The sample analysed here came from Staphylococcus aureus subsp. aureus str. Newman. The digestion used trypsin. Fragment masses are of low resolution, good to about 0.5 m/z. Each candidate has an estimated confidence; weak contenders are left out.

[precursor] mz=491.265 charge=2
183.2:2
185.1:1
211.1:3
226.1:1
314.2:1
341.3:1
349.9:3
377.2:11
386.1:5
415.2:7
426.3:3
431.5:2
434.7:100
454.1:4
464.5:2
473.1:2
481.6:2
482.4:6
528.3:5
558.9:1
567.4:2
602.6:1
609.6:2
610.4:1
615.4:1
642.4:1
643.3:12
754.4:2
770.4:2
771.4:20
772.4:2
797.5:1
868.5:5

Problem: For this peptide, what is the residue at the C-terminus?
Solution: It is arginine (R).

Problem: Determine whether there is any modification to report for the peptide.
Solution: Reportable modification: yes; a heavy SILAC label on R8.

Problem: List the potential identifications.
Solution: LPQDITER[+10.0083] (almost certain)

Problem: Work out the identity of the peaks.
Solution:
ion	m/z
y(1)	185.1
y(2)	314.2
y(3)	415.2
y(4)	528.3
y(5)	643.3
y(6)	771.4
y(6)^2	386.1
y(7)	868.5
y(7)^2	434.7
b(2)	211.1
b(4)	454.1
b(5)	567.4
b(7)	797.5
y(6)-H2O^2	377.2
a(2)	183.2
p-H2O^2	482.4
y(6) M+1	772.4

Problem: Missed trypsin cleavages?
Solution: Zero.

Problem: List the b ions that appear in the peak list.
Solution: b2, b4, b5 and b7.